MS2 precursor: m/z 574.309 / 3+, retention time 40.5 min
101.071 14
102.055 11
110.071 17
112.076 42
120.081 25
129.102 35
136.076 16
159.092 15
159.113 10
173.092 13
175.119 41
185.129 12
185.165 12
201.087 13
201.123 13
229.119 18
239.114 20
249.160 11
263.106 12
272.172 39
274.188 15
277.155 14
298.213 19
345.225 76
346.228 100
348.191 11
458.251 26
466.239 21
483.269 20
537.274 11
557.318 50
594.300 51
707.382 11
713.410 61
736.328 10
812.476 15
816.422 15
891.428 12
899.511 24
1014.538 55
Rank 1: HTLNQIDSVK(+27.99)VWPR, probability 0.90
PTMs: formylation on K10; Chemical formula: C77H121N23O22; Calculated mass: 1719.9057 Da; Intensity explained: 50%; Observed mass: 1719.905 Da; Order taken from the database: H1-T2, L3-N4
Fragment matches: y_5 (713.410); y_8 (1014.538); b_5 (594.300); y_4 (557.318); y_1 (175.119); y_2 (272.172); y_3 (458.251); y_7 (899.511); b_4 (466.239); b_2 (239.114); internal-ID (229.119); immonium H (110.071); immonium W (159.092); y_6 (812.476); immonium Q (101.071); internal-ID-28 (201.123); b_8-18 (891.428); b_6 (707.382)

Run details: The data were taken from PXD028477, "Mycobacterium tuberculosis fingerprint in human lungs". Species listed for the study: Homo sapiens and Mycobacterium tuberculosis H37Rv. The sample: material: exhaled breath condensate; extract: total protein, trypsin digest. Protein digestion was performed with trypsin. For these measurements the instrument was Q Exactive HF-X.